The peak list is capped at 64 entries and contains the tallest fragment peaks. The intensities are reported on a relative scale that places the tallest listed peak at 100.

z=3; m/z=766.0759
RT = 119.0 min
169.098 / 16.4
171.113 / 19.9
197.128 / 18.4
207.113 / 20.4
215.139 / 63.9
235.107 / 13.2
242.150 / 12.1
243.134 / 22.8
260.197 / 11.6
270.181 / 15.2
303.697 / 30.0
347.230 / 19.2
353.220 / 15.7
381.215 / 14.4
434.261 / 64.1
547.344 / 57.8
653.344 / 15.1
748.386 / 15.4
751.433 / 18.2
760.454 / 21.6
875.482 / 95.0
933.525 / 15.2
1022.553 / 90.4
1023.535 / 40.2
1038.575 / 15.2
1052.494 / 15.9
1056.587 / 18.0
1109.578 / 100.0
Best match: ELGVKLELSSMSFDNVLSSLK
How sure: 99%
PTMs: none; Formula: C101H170N24O34S; Calculated monoisotopic mass: 2295.2032 Da; Matched intensity: 78%; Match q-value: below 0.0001; Protein match: Transporter substrate-binding domain-containing protein (IGS65_004040, A0AAX1K640); Species: Streptococcus mutans; Precursor neutral mass: 2295.206 Da
Peak annotations:
260.20: y2
347.23: y3
434.26: y4
547.34: y5
760.45: y7
875.48: y8
1022.55: y9
1109.58: y10
243.13: b2
1056.59: b10
381.22: b4-H2O
751.43: b7-H2O
1038.58: b10-H2O
215.14: a2
171.11: LG internal
207.11: SF-CO internal
235.11: SF internal
270.18: LGV internal

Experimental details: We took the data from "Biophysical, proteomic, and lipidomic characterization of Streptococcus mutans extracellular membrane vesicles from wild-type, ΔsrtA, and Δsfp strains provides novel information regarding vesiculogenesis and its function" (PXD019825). Sample: Streptococcus mutans serotype C. The sample: material: cytoplasmic membrane; medium: Terleckyj defined medium; genotype: srtA deletion. Protease used: trypsin. MS used: Q Exactive HF.